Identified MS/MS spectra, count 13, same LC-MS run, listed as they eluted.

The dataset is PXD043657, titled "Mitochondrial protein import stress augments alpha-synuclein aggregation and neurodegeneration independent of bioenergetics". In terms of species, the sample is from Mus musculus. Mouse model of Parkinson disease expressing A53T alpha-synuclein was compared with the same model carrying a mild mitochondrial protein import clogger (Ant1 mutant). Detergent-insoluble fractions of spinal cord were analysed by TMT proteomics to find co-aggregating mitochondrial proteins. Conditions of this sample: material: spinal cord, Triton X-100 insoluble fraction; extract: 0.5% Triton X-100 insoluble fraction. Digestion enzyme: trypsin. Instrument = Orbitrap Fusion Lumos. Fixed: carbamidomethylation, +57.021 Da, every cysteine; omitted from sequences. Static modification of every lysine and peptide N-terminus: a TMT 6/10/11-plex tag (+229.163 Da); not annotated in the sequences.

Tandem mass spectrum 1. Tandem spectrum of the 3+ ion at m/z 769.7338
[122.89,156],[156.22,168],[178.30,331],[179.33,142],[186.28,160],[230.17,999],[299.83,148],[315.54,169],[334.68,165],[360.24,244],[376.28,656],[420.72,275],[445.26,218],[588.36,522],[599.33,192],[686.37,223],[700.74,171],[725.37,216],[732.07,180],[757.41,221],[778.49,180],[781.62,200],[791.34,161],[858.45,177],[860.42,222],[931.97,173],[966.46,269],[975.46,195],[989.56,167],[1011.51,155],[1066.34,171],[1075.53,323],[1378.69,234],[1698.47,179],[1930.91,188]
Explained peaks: {"y(1)+ +K": 376.28, "y(3)+ +PD": 588.36, "y(7)+": 989.56, "y(11)+": 1378.69, "y(12)++ +A": 725.37, "y(17)++": 931.97, "b(3)+ +GTG": 445.26, "b(5)+ +PG": 599.33, "b(6)+ +S": 686.37, "b(7)+ +A": 757.41, "b(8)+ +T": 858.45, "b(17)++": 860.42, "b(19)++ +PD": 966.46, "a(2)+": 360.24, "cleaved tag": 230.17}
Rank 1: GTGPGSATACGTASSARPDK (prob. 90%)

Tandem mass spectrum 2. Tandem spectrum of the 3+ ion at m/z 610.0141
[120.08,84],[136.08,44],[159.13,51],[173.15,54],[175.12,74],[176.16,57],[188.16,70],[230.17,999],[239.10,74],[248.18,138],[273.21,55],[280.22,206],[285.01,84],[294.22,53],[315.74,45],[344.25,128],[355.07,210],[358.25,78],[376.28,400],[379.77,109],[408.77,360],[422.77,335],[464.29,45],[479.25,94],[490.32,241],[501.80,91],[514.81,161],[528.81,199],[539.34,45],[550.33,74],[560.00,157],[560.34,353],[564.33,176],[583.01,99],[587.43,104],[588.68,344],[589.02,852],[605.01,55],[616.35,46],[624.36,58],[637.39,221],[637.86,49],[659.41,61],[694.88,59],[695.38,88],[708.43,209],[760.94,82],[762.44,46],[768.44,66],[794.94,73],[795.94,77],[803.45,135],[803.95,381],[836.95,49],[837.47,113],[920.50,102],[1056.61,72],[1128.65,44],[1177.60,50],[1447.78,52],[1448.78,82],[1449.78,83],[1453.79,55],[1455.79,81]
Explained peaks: {"y(1)+ +K": 376.28, "y(2)+ +N": 490.32, "y(3)+ +F": 637.39, "y(4)+ +A": 708.43, "y(5)+ +E": 837.47, "b(1)+ +K": 587.43, "b(1)++": 294.22, "b(2)++ +Q": 358.25, "b(3)++ +E": 422.77, "y(6)-CH4SO+": 920.50, "y(8)-CH4SO+": 1177.60, "b(5)-CH4SO+": 1056.61, "precursor-CH4SO+++": 588.68, "imm(F)": 120.08, "cleaved tag": 230.17}
Rank 1: KQEM(ox)EAFNK (prob. 99%)

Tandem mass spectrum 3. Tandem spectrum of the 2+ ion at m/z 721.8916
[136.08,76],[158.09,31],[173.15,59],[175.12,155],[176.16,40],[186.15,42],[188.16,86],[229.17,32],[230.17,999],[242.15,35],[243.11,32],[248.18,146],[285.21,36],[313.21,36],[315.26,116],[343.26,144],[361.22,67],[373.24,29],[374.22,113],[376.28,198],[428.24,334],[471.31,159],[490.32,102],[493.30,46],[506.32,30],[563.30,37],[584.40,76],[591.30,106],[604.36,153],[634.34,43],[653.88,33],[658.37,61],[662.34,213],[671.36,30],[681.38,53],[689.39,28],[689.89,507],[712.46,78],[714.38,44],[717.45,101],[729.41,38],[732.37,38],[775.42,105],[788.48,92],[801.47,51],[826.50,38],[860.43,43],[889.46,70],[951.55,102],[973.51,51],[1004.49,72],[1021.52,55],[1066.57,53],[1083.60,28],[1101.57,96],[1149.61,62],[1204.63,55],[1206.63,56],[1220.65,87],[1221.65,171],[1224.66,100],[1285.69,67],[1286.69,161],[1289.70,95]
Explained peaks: {"y(1)+ +K": 376.28, "y(2)+ +N": 490.32, "y(3)+ +N": 604.36, "y(4)+ +L": 717.45, "y(5)+ +A": 788.48, "y(6)+ +Y": 951.55, "y(7)+ +D": 1066.57, "b(2)-CH4SO+": 428.24, "b(3)-CH4SO+": 591.30, "b(4)-CH4SO+": 662.34, "b(5)-CH4SO+": 775.42, "b(6)-CH4SO+": 889.46, "precursor-CH4SO++": 689.89, "imm(Y)": 136.08, "cleaved tag": 230.17}
Rank 1: M(ox)DYALNNK (prob. 90%)
Probable second peptide in the scan: LQLQNQESVR/2 at m/z 722.41, with y(1)+ 175.12, y(3)+ 361.22, b(2)+ 471.31, b(3)+ 584.40, b(4)+ 712.46, y(6)+ 732.37, b(5)+ 826.50, y(7)+ 860.43, y(8)+ 973.51, b(7)+ 1083.60, y(9)+ 1101.57

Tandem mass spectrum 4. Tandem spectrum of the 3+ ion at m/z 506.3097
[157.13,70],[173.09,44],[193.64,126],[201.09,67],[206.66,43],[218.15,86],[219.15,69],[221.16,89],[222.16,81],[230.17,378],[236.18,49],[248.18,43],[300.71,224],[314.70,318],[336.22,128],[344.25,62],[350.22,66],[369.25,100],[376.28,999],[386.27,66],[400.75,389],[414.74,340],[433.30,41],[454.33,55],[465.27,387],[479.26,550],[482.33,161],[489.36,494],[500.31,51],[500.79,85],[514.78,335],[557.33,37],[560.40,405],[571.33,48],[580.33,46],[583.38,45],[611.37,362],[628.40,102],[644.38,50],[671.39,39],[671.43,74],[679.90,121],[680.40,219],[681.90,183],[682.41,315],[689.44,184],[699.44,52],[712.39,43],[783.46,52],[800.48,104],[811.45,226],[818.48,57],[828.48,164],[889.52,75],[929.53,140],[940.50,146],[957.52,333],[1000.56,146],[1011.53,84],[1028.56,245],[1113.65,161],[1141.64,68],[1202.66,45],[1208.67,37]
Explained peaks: {"y(1)+ +K": 376.28, "y(2)+ +I": 489.36, "y(3)+ +A": 560.40, "y(4)+ +E": 689.44, "y(5)+ +E": 818.48, "y(6)+ +A": 889.52, "b(1)+ +R": 386.27, "b(1)++": 193.64, "b(3)+ +IE": 628.40, "b(3)++": 314.70, "b(4)+ +A": 699.44, "b(4)++": 350.22, "b(5)+ +E": 828.48, "b(5)++": 414.74, "b(6)+ +E": 957.52, "b(6)++": 479.26, "b(7)+ +A": 1028.56, "b(7)++": 514.78, "b(8)+ +I": 1141.64, "b(8)++": 571.33, "y(4)-H2O+": 671.43, "y(8)-H2O+": 1113.65, "y(8)-H2O++": 557.33, "b(2)-NH3+": 482.33, "b(3)-NH3+": 611.37, "b(4)-NH3+": 682.41, "b(5)-NH3+": 811.45, "b(6)-NH3+": 940.50, "b(7)-NH3+": 1011.53, "a(5)+": 800.48, "a(6)+": 929.53, "a(7)+": 1000.56, "precursor-H2O+++": 500.31, "internal-EA-CO": 173.09, "internal-EA": 201.09, "cleaved tag": 230.17}
Rank 1: RIEAEEAIK (prob. 99%)

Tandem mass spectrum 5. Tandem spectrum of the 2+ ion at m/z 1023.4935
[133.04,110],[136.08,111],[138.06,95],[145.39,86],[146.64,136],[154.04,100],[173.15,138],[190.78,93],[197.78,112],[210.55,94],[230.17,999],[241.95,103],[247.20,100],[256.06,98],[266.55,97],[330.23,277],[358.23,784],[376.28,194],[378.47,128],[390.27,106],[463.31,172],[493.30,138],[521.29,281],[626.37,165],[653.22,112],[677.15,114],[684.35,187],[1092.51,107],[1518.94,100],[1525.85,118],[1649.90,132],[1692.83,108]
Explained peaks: {"y(1)+ +K": 376.28, "y(2)+ +S": 463.31, "b(2)+ +GA": 358.23, "b(3)+ +Y": 521.29, "a(2)+": 330.23, "a(3)+": 493.30, "imm(Y)": 136.08, "cleaved tag": 230.17}
Rank 1: GAYGALM(ox)DEEDEGSK (prob. 90%)

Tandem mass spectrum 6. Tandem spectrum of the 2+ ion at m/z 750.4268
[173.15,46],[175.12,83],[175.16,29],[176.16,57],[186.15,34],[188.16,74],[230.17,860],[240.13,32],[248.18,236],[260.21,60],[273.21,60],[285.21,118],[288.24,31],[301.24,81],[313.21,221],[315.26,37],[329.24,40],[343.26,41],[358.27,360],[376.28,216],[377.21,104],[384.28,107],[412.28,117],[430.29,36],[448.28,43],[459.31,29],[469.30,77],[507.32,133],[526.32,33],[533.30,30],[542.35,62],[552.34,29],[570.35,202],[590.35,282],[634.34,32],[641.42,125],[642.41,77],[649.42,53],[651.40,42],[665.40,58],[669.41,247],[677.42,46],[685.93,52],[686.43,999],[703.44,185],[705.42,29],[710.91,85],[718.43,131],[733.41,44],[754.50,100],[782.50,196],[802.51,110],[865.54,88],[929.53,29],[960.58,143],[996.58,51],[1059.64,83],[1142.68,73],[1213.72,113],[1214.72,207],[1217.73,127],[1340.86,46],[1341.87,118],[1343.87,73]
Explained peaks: {"y(1)+ +K": 376.28, "y(2)+ +M": 507.32, "b(1)+ +M(ox)": 377.21, "b(3)+ +VG": 533.30, "b(4)+ +T": 634.34, "b(5)+ +V": 733.41, "y(1)-H2O+": 358.27, "y(3)-CH4SO+": 590.35, "y(4)-CH4SO+": 703.44, "y(5)-CH4SO+": 802.51, "y(7)-CH4SO+": 960.58, "y(8)-CH4SO+": 1059.64, "b(2)-CH4SO+": 412.28, "b(3)-CH4SO+": 469.30, "b(4)-CH4SO+": 570.35, "b(5)-CH4SO+": 669.41, "b(6)-CH4SO+": 782.50, "b(7)-CH4SO+": 929.53, "a(2)+": 448.28, "a(5)+": 705.42, "precursor-CH4SO++": 718.43, "cleaved tag": 230.17}
Rank 1: M(ox)VGTVIM(ox)MK (prob. 90%)

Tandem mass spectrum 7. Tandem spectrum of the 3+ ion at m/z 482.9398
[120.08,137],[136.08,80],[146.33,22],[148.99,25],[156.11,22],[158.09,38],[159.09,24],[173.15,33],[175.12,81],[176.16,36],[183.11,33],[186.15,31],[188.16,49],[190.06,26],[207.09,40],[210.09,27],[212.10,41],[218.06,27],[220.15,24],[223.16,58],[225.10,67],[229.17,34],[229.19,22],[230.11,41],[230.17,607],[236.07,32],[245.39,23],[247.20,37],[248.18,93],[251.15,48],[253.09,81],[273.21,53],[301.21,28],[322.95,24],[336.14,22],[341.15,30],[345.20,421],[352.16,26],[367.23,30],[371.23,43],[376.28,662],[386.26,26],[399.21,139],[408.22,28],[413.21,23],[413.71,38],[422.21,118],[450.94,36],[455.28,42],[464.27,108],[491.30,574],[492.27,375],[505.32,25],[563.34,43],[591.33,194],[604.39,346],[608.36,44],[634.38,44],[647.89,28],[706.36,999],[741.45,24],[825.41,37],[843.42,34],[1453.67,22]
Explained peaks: {"y(1)+ +K": 376.28, "y(2)+ +D": 491.30, "y(3)+ +L": 604.39, "y(4)+ +H": 741.45, "y(4)++": 371.23, "b(1)+ +D": 345.20, "b(2)+ +F": 492.27, "b(3)+ +V": 591.33, "b(4)+ +D": 706.36, "b(5)+ +H": 843.42, "b(5)++": 422.21, "b(5)-H2O+": 825.41, "b(5)-H2O++": 413.21, "a(2)+": 464.27, "a(3)+": 563.34, "internal-HL-CO": 223.16, "internal-DH-CO": 225.10, "internal-HL": 251.15, "internal-DH": 253.09, "internal-VDH": 352.16, "imm(F)": 120.08, "cleaved tag": 230.17}
Rank 1: DFVDHLDK (prob. 99%)

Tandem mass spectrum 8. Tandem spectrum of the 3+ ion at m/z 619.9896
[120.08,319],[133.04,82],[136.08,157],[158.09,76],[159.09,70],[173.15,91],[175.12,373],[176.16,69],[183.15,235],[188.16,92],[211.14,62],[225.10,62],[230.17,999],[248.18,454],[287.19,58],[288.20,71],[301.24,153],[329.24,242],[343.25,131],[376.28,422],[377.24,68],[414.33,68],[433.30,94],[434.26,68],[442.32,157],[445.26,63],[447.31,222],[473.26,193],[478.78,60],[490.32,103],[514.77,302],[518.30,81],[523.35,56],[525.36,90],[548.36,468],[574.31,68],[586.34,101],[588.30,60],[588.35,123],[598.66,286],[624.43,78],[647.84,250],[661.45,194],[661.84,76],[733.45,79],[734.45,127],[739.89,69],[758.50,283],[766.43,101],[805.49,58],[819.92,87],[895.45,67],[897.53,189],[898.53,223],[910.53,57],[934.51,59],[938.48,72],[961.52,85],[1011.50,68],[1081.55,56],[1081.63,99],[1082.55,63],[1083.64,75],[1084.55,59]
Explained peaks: {"y(1)+ +R": 175.12, "y(2)+ +L": 288.20, "b(2)+ +NE": 473.26, "b(3)+ +L": 586.34, "b(7)++": 514.77, "b(8)++ +F": 588.30, "b(9)++ +F": 661.84, "y(1)-NH3+": 158.09, "y(6)-CH4SO+": 766.43, "y(8)-CH4SO+": 938.48, "b(7)-NH3+": 1011.50, "a(2)+": 445.26, "precursor-CH4SO+++": 598.66, "imm(F)": 120.08, "cleaved tag": 230.17}
Rank 1: NELNRGDFFM(ox)TLR (prob. 99%)

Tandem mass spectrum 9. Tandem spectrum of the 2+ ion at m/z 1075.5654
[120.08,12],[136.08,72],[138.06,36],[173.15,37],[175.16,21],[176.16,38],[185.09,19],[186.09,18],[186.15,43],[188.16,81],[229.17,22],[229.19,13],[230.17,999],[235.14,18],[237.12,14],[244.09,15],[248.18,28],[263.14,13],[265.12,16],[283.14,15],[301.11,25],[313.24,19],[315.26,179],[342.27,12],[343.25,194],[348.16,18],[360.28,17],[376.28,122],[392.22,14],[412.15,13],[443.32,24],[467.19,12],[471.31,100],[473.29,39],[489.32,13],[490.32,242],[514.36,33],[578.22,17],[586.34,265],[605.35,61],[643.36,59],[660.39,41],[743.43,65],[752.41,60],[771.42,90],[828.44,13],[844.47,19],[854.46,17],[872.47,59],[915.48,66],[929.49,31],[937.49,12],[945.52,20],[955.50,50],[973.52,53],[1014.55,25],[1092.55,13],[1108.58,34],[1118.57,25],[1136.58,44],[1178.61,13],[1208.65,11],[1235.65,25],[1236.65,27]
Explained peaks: {"y(1)+ +K": 376.28, "y(2)+ +N": 490.32, "y(3)+ +D": 605.35, "y(4)+ +F": 752.41, "y(5)+ +Y": 915.48, "y(6)+ +V": 1014.55, "b(1)+ +I": 343.25, "b(2)+ +Q": 471.31, "b(3)+ +D": 586.34, "b(4)+ +G": 643.36, "b(5)+ +Q": 771.42, "b(6)+ +T": 872.47, "b(7)+ +T": 973.52, "b(8)+ +Y": 1136.58, "b(9)+ +V": 1235.65, "y(2)-NH3+": 473.29, "b(6)-H2O+": 854.46, "b(7)-H2O+": 955.50, "b(8)-H2O+": 1118.57, "a(1)+": 315.26, "a(2)+": 443.32, "a(5)+": 743.43, "a(6)+": 844.47, "a(7)+": 945.52, "a(8)+": 1108.58, "internal-GQ": 186.09, "internal-YV-CO": 235.14, "internal-TY-CO": 237.12, "internal-QD": 244.09, "internal-YV": 263.14, "internal-TY": 265.12, "internal-QDG": 301.11, "imm(F)": 120.08, "imm(Y)": 136.08, "cleaved tag": 230.17, "b(9)+ 13C": 1236.65}
Rank 1: IQDGQTTYVYFDNK (prob. 99%)

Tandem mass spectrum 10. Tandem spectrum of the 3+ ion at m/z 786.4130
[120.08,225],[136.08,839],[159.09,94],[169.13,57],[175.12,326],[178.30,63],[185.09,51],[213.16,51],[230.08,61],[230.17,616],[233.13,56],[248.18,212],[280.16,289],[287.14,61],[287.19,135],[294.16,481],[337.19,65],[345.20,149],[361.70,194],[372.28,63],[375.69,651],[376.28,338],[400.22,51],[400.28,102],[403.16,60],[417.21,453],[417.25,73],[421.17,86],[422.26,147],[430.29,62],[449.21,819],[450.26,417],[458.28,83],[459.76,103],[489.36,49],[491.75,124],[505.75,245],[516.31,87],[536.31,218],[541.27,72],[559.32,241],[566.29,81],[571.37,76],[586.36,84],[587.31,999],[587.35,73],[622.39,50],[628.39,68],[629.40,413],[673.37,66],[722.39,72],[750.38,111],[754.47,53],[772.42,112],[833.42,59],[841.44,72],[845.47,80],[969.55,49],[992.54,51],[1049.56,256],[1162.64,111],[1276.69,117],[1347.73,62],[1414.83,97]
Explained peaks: {"y(1)+ +R": 175.12, "y(3)+ +LE": 417.25, "y(4)+ +V": 516.31, "y(5)+ +I": 629.40, "y(7)+ +TD": 845.47, "y(8)+ +F": 992.54, "y(9)+ +G": 1049.56, "y(10)+ +L": 1162.64, "y(11)+ +N": 1276.69, "y(12)+ +A": 1347.73, "b(1)+ +G": 287.19, "b(2)+ +Y": 450.26, "b(3)+ +H": 587.31, "b(3)++": 294.16, "b(4)+ +Y": 750.38, "b(4)++": 375.69, "b(5)++ +M(ox)": 449.21, "b(6)++ +L": 505.75, "b(7)++ +A": 541.27, "y(2)-NH3+": 287.14, "y(3)-NH3+": 400.22, "b(5)-CH4SO+": 833.42, "a(2)+": 422.26, "a(3)+": 559.32, "a(4)+": 722.39, "internal-IV": 213.16, "internal-GFTD": 421.17, "imm(F)": 120.08, "imm(Y)": 136.08, "cleaved tag": 230.17}
Rank 1: GYHYM(ox)LANLGFTDIVLER (prob. 99%)

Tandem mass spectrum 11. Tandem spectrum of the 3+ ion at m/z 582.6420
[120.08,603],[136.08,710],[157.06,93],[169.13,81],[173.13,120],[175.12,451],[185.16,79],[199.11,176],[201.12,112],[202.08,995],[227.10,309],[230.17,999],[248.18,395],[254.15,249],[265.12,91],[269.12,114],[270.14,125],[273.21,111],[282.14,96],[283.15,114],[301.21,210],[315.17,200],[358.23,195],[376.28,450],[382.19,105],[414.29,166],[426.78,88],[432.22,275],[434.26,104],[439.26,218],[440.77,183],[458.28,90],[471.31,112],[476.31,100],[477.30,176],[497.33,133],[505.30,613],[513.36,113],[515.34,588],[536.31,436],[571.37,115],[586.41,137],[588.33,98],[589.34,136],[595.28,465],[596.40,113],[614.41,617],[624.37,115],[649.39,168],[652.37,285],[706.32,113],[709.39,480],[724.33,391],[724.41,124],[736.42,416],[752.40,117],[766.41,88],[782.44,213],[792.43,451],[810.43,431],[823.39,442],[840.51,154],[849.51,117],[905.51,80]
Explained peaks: {"y(1)+ +R": 175.12, "y(4)+ +GAE": 432.22, "y(5)+ +Y": 595.28, "y(6)+ +E": 724.33, "y(7)+ +V": 823.39, "b(1)+ +A": 301.21, "b(2)+ +G": 358.23, "b(3)+ +F": 505.30, "b(4)+ +F": 652.37, "b(5)+ +G": 709.39, "b(6)+ +T": 810.43, "y(6)-H2O+": 706.32, "b(6)-H2O+": 792.43, "b(7)-H2O+": 905.51, "a(1)+": 273.21, "a(3)+": 477.30, "a(4)+": 624.37, "a(6)+": 782.44, "imm(F)": 120.08, "imm(Y)": 136.08, "cleaved tag": 230.17}
Rank 1: AGFFGTIVEYGAER (prob. 99%)

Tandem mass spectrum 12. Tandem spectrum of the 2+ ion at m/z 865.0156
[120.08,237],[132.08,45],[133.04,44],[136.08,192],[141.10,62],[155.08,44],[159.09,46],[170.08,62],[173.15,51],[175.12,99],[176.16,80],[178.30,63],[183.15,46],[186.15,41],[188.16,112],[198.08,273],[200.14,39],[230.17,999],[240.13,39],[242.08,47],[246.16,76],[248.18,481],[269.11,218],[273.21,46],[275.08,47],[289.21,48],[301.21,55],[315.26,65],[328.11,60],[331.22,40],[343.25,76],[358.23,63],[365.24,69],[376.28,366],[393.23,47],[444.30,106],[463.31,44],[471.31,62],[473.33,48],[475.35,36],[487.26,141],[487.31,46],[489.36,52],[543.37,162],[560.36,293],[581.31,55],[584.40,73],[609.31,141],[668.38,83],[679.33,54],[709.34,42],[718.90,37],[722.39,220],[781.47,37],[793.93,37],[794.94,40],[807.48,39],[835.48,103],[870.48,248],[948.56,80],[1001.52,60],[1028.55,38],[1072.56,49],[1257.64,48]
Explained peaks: {"y(1)+ +K": 376.28, "y(3)+ +YE": 668.38, "y(4)+ +L": 781.47, "b(1)+ +Y": 393.23, "b(3)+ +SE": 609.31, "b(4)+ +L": 722.39, "b(5)+ +I": 835.48, "b(6)+ +I": 948.56, "y(2)-H2O+": 487.31, "a(1)+": 365.24, "a(3)+": 581.31, "a(5)+": 807.48, "imm(Y)": 136.08, "cleaved tag": 230.17}
Rank 1: YSELIILYEK (prob. 99%)

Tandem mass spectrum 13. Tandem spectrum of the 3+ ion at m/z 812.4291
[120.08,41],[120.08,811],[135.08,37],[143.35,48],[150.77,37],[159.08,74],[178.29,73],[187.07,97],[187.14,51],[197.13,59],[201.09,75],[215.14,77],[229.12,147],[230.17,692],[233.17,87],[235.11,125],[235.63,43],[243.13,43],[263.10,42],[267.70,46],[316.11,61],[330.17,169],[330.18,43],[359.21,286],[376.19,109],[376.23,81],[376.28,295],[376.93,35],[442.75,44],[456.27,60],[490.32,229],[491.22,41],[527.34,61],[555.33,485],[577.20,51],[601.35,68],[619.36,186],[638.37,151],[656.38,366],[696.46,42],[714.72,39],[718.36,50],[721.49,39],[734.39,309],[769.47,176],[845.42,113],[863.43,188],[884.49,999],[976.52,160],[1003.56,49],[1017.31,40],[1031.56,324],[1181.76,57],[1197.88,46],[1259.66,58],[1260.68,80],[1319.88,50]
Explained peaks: {"y(1)+ +K": 376.28, "y(2)+ +N": 490.32, "y(3)+ +E": 619.36, "y(4)+ +D": 734.39, "y(5)+ +E": 863.43, "y(6)+ +L": 976.52, "b(1)+ +E": 359.21, "b(2)+ +P": 456.27, "b(3)+ +V": 555.33, "b(4)+ +T": 656.38, "b(5)+ +L": 769.47, "b(6)+ +D": 884.49, "b(7)+ +F": 1031.56, "y(3)-H2O+": 601.35, "y(5)-H2O+": 845.42, "b(4)-H2O+": 638.37, "a(3)+": 527.34, "a(7)+": 1003.56, "internal-DA-CO": 159.08, "internal-DA": 187.07, "internal-TL-CO": 187.14, "internal-PV": 197.13, "internal-AE": 201.09, "internal-TL": 215.14, "internal-LD": 229.12, "internal-DF-CO": 235.11, "internal-EL": 243.13, "internal-DF": 263.10, "internal-DAE": 316.11, "internal-TLD": 330.17, "internal-LDF": 376.19, "internal-DFLD": 491.22, "imm(F)": 120.08, "cleaved tag": 230.17}
Rank 1: EPVTLDFLDAELEDENK (prob. 99%)